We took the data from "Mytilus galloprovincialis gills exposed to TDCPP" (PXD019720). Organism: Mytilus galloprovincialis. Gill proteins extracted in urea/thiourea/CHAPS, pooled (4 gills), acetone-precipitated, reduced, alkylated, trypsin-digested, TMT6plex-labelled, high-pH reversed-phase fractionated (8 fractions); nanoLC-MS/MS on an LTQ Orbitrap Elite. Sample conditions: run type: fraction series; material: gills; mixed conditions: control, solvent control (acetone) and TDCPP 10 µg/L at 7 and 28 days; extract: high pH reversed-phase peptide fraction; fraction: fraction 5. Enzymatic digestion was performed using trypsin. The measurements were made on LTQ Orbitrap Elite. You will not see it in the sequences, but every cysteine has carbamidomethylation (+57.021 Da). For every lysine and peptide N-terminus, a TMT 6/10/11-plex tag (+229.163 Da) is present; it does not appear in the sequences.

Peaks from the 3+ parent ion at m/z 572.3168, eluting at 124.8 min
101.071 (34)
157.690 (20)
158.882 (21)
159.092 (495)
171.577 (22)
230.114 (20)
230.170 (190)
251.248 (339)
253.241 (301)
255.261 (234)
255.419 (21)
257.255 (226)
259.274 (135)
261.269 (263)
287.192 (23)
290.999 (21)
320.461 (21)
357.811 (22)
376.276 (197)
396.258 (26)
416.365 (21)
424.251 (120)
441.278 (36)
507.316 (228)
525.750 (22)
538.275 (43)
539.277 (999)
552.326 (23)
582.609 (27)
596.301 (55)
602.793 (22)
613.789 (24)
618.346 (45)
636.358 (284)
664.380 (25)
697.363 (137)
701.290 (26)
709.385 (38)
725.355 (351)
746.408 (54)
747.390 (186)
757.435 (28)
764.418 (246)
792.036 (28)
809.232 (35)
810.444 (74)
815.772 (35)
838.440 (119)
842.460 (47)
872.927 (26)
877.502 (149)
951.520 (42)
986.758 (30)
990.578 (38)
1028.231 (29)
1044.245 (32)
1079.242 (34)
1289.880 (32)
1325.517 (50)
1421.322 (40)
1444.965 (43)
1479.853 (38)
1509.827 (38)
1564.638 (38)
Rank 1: GHDWILQEMK
Estimated probability: 99%
Also possible: none in contention
Modifications: only the fixed ones
Calculated monoisotopic mass: 1713.9278 Da
Explained intensity: 61%
Bonds covered: 9 of 9
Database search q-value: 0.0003
Observed mass: 1713.929 Da
Identified fragments: 101.071 [immonium Q], 159.092 [immonium W], 230.170 [tag ion], 287.192 [b1], 376.276 [y1], 396.258 [a2], 424.251 [b2], 507.316 [y2], 539.277 [b3], 596.301 [b8-NH3^2], 618.346 [y3-H2O], 636.358 [y3], 697.363 [a4], 725.355 [b4], 746.408 [y4-H2O], 747.390 [y4-NH3], 764.418 [y4], 810.444 [a5], 838.440 [b5], 877.502 [y5], 951.520 [b6], 990.578 [y6]